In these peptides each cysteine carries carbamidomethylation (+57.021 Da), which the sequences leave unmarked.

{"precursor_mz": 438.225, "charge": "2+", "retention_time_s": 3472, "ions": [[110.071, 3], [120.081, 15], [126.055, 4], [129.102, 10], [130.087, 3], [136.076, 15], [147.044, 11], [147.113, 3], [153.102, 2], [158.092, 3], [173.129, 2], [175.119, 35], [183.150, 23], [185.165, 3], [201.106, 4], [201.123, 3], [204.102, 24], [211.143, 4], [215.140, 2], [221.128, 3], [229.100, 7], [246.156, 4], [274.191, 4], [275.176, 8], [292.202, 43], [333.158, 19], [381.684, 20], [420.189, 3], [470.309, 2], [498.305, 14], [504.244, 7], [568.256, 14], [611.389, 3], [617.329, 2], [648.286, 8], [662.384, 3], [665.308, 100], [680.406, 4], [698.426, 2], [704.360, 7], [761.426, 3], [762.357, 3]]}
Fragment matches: 175.119 -> y1, 568.256 -> y4, 665.308 -> y5, 333.158 -> y5++, 762.357 -> y6, 381.684 -> y6++, 211.143 -> b2, 158.092 -> y1-NH3, 420.189 -> y3-NH3, 648.286 -> y5-NH3, 183.150 -> a2, 201.106 -> int PM-CO, 229.100 -> int PM, 120.081 -> imm. F
Ranked matches:
1. LPPMFDR	low
2. IPPMFDR	low
I/L variants: identical fragment masses.
Precursor neutral mass: 874.435 Da
Further peaks fit a co-eluting peptide: RVLELSLEEAR (3+, m/z 438.92): 246.156 -> y2, 498.305 -> b4, 504.244 -> y4, 611.389 -> b5, 617.329 -> y5, 704.360 -> y6

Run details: Biological source: Solanum lycopersicum. Proteomes of tomato Micro-Tom wild type and gh3 mutant stamens are compared. Stamens from 10 mm buds were sampled under normal conditions and after 5 days of heat stress. The design tests genotype and heat effects. Experimental condition: strain: Micro-Tom; material: stamens from 10 mm floral buds. The protein sample was treated with trypsin for digestion. Instrument used: Q Exactive.